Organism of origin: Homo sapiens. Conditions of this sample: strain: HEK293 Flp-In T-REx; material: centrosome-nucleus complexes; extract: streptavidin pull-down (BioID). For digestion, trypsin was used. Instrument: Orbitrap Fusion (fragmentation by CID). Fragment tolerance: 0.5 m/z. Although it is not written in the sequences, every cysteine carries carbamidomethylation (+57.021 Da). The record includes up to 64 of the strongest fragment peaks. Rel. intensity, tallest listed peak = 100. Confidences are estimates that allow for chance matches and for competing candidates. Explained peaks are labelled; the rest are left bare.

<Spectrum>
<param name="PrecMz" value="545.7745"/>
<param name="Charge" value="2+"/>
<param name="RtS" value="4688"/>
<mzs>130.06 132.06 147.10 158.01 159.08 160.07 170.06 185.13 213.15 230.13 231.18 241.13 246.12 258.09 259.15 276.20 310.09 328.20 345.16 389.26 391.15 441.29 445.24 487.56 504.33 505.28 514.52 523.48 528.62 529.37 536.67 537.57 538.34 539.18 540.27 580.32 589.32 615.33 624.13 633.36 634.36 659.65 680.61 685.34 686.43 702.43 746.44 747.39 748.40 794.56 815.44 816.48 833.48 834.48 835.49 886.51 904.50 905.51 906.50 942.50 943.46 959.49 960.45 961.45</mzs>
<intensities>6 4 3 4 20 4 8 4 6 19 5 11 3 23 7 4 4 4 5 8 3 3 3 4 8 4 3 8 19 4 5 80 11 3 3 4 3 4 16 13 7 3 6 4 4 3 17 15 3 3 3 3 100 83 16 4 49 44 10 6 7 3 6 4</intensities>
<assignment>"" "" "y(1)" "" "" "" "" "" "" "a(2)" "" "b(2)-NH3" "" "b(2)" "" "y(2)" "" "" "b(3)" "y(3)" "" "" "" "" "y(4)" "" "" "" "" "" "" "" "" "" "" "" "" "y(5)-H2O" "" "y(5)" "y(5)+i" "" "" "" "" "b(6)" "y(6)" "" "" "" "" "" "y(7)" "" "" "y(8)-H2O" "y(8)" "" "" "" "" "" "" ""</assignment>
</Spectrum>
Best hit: WASIEDLEK
Confidence: 99%
Calculated monoisotopic mass: 1089.5342 Da
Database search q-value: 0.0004
From protein: Chromodomain-helicase-DNA-binding protein 7 (CHD7, Q9P2D1)
Termini: one end was not made by the enzyme
Residues whose order the peaks leave open: none